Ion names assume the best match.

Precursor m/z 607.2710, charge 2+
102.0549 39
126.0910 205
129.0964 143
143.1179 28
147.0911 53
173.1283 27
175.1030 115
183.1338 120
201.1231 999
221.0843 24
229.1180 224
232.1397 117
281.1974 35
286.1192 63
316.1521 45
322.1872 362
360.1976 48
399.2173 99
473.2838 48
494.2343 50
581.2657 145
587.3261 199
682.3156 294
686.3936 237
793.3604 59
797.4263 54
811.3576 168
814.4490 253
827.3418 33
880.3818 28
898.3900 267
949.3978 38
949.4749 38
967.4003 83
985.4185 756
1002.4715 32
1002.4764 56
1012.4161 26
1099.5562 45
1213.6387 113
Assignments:
322.1872: y2
494.2343: y4
581.2657: y5
682.3156: y6
811.3576: y7
898.3900: y8
985.4185: y9
229.1180: b2
316.1521: b3
880.3818: y8-H2O
201.1231: a2
102.0549: imm(E)
Proposed sequence: DISSETSGDFR (confidence 0.99)
Mods: none | Formula: C49H76N14O22 | Precursor error: +1.3 ppm | Share of listed intensity explained: 59% | Bonds covered: 7 of 10 | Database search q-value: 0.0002 | Observed mass: 1212.527 Da | Residues the ladder does not order: D1-I2, G8-D9, F10-R11

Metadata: The specimen is from Acipenser baerii. Digest: trypsin. The instrument was Orbitrap Exploris 480.